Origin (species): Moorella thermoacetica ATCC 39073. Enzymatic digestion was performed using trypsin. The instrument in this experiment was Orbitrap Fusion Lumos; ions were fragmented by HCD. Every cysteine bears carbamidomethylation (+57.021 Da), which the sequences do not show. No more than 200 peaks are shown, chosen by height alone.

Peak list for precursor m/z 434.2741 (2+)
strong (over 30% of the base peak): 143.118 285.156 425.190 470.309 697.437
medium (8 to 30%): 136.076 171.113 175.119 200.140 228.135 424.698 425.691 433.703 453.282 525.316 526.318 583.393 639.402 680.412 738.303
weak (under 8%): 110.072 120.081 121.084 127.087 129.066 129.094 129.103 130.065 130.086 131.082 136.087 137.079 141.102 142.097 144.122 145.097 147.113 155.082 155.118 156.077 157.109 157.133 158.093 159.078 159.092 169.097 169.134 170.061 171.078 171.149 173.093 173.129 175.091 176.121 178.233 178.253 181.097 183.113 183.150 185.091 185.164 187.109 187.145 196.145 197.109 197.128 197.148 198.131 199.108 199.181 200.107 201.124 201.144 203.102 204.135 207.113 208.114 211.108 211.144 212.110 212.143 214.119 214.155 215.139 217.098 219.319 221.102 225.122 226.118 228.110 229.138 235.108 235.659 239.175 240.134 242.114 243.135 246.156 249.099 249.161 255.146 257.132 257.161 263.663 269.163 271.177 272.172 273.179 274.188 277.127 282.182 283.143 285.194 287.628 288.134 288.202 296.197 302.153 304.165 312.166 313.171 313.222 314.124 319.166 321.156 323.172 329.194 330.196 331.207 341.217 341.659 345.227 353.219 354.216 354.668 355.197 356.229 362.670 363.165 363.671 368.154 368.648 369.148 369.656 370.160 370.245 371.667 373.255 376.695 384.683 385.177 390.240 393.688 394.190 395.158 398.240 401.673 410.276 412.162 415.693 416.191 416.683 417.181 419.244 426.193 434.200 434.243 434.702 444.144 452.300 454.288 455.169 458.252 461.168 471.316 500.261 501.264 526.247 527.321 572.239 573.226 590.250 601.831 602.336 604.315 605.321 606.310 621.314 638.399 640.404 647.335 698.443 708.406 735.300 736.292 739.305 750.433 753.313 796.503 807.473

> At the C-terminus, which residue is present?
That is arginine (R).

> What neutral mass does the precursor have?
First m/z − 1.00728, then × 2: 866.534 Da.

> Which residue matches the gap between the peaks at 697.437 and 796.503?
They sit 99.066 apart, and that matches valine (V) (residue mass 99.068).

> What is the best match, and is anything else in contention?
AVNIPVVR, probability 0.99

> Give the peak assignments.
y1 +R = 175.12, y2 +V = 274.19, y3 +V = 373.26, y4 +P = 470.31, y4^2+ = 235.66, y5 +I = 583.39, y6 +N = 697.44, y7 +V = 796.50, b2 +AV = 171.11, b3 +N = 285.16, b4 +I = 398.24, y1-H2O = 157.11, y1-NH3 = 158.09, y3-NH3 = 356.23, y4-H2O = 452.30, y4-NH3 = 453.28, y6-NH3 = 680.41, y7-NH3^2+ = 390.24, a2 = 143.12, a3 = 257.16, a4 = 370.25, internal PV-CO = 169.13, internal IP-CO = 183.15, internal PV = 197.13, internal NI-CO = 200.14, internal IP = 211.14, internal VN = 214.12, internal NI = 228.14, internal PVV = 296.20, a2 M+1 = 144.12, y1 M+1 = 176.12, internal PV M+1 = 198.13, internal NI-CO M+1 = 201.14, internal NI M+1 = 229.14, y4-NH3 M+1 = 454.29, y4 M+1 = 471.32, y6 M+1 = 698.44